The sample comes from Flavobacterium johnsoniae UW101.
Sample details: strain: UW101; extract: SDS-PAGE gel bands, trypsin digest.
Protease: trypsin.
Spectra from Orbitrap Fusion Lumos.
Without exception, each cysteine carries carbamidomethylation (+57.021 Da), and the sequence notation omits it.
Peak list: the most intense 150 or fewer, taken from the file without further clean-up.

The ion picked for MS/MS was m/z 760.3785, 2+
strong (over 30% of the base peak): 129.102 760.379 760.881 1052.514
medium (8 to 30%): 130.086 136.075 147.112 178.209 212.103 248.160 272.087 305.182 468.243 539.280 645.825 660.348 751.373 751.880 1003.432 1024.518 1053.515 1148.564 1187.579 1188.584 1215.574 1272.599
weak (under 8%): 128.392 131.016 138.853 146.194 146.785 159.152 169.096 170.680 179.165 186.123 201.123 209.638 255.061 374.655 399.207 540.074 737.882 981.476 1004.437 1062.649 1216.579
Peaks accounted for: 129.102 (y1-H2O); 130.086 (y1-NH3); 136.075 (Imm-Y); 147.112 (y1); 248.160 (y2); 305.182 (y3); 468.243 (y4); 539.280 (y5); 660.348 (b5); 751.373 (precursor-H2O²⁺); 751.880 (precursor-H2O²⁺ 13C); 760.379 (precursor²⁺); 760.881 (precursor²⁺ 13C); 981.476 (b8); 1024.518 (a9); 1052.514 (b9); 1053.515 (b9 13C); 1187.579 (a10); 1188.584 (a10 13C); 1215.574 (b10); 1216.579 (b10 13C); 1272.599 (b11)
Putative peptide: NFRIEGYTAYGTK
Estimated probability: 99%
Alternatives: none
Chemical formula: C69H102N18O21
Calculated monoisotopic mass: 1518.7467 Da
Precursor error: -2.8 ppm
Share of listed intensity explained: 72%
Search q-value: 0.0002
From protein: Carboxypeptidase-like regulatory domain-containing protein (Fjoh_0576, A5FMF7)
Position in protein: 490-502
Organism: Flavobacterium johnsoniae
Stretches of unproven order: N1-E5, G6-T8